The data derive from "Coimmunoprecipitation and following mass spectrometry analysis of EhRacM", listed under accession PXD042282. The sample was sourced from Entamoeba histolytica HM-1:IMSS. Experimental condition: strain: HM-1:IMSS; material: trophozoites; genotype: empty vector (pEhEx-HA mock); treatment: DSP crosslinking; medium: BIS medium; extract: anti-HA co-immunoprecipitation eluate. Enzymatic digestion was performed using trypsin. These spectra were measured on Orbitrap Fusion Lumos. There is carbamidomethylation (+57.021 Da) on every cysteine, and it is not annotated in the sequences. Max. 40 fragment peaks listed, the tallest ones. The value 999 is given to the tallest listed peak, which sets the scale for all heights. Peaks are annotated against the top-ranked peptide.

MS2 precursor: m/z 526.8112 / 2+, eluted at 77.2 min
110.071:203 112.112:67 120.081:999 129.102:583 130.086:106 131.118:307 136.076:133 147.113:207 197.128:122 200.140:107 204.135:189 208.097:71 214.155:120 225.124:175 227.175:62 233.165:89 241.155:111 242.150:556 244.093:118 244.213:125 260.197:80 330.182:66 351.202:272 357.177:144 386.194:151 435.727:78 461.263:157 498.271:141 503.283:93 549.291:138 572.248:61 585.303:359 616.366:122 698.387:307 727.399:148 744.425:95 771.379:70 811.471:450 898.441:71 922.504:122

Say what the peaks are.
120.08 immonium F, 129.10 y1-H2O, 130.09 y1-NH3, 147.11 y1, 204.14 y2, 214.16 a2, 225.12 b2-NH3, 227.18 internal II, 242.15 b2, 351.20 y3, 461.26 y8-H2O^2, 498.27 y4, 585.30 y5, 698.39 y6, 811.47 y7, 922.50 y8-NH3

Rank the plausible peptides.
IQIISFFGK, 99%